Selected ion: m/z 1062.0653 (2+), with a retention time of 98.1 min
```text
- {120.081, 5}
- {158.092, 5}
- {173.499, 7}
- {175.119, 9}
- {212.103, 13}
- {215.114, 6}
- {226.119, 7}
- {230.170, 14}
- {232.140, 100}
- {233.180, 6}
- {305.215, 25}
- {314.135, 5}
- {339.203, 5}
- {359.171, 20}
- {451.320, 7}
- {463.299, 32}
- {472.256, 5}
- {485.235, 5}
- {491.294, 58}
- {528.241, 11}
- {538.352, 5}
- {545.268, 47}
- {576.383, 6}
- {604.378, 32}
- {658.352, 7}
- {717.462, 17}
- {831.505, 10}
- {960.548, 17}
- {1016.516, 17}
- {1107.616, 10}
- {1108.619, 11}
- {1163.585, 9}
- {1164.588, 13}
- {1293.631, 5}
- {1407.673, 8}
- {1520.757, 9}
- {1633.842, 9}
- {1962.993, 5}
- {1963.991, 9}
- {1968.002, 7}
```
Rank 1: [+304.2071]-WLLNEFPNFIPTDGR (99%)
Molecular formula: C94[13C]7H148N22[15N]2O26
Precursor mass error: -0.5 ppm
Matched intensity: 80%
Protein's organism: Rattus norvegicus
Labelled peaks: 175.119 = y1 | 232.140 = y2 | 545.268 = y5 | 658.352 = y6 | 1016.516 = y9 | 1163.585 = y10 | 491.294 = b1 | 604.378 = b2 | 717.462 = b3 | 831.505 = b4 | 960.548 = b5 | 1107.616 = b6 | 158.092 = y1-NH3 | 215.114 = y2-NH3 | 528.241 = y5-NH3 | 463.299 = a1 | 576.383 = a2 | 212.103 = internal-PN | 314.135 = internal-PTD | 359.171 = internal-FPN | 472.256 = internal-PNFI | 120.081 = imm F | 305.215 = whole tag | 1108.619 = b6 13C

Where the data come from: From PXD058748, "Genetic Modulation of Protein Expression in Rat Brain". The analysed material came from Rattus norvegicus. Experimental condition: material: whole brain. Protein digestion was performed with trypsin. Measured on Orbitrap Fusion (HCD).